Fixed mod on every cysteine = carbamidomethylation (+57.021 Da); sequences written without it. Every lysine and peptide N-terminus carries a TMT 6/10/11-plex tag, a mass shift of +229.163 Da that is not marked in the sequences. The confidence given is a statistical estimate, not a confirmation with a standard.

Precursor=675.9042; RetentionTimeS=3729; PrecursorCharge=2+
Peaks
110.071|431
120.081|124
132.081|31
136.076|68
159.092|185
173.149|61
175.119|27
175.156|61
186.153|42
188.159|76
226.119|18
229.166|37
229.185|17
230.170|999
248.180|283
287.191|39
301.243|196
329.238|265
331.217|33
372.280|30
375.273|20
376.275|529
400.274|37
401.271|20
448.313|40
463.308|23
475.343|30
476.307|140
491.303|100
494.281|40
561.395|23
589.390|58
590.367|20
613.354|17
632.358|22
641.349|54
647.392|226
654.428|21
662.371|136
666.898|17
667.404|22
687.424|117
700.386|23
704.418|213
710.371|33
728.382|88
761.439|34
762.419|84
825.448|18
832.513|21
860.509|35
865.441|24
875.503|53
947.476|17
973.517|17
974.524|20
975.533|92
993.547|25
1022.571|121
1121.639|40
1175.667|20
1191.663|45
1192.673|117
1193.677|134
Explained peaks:
m/z 120.081: imm F
m/z 230.170: cleaved tag
m/z 301.243: a1
m/z 329.238: b1
m/z 376.275: y1
m/z 448.313: a2
m/z 476.307: b2
m/z 491.303: y2
m/z 561.395: a3
m/z 589.390: b3
m/z 590.367: y3
m/z 647.392: y4
m/z 666.898: p-H2O++
m/z 667.404: p-H2O++ isotope
m/z 704.418: b4
m/z 761.439: b5
m/z 762.419: y5
m/z 832.513: a6
m/z 860.509: b6
m/z 875.503: y6
m/z 975.533: b7
m/z 1022.571: y7
Best match: VFLDGVDK (99%)
Modifications: only the fixed ones
Monoisotopic mass: 1349.7960 Da
Protein match: ADP/ATP translocase (SLC25A5, I3J3U8)
Position in protein: 98-105
Order taken from the database: none

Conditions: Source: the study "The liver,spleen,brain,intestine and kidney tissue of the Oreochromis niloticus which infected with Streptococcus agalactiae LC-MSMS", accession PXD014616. Material from Oreochromis niloticus niloticus was analysed. Recorded for this sample: fraction: 10. For digestion, trypsin was used. MS2 spectra: HCD, acquired on Q Exactive.